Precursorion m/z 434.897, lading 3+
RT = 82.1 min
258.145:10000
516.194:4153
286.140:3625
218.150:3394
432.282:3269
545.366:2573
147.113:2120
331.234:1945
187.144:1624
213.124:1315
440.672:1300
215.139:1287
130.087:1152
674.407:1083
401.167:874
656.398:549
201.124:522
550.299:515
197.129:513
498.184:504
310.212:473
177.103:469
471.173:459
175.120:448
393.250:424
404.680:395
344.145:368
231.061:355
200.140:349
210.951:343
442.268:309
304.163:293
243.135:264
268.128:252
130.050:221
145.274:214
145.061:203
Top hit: (+57.02)-DIDDLELTLAK 0.65; else D(+57.02)IDDLELTLAK 0.05
Peak identities, taking the likeliest candidate: y1 147.113; y2 218.150; y3 331.234; y4 432.282; y5 545.366; y6 674.407; b2 286.140; b3 401.167; b4 516.194; y1-NH3 130.087; y2-H2O 200.140; y2-NH3 201.124; y6-H2O 656.398; b2-H2O 268.128; b4-H2O 498.184; a1 145.061; a2 258.145; internal LT-CO 187.144; internal LT-H2O 197.129; internal LT 215.139; internal DD 231.061; internal LE 243.135; internal IDD 344.145

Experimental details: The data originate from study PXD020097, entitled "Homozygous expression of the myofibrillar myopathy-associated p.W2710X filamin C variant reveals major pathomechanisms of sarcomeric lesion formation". The sample was sourced from Mus musculus. Sample details: material: soleus muscle fiber sarcoplasm, laser-microdissected; extract: tryptic digest. Enzymatic digestion was performed using trypsin. Source instrument: Q Exactive.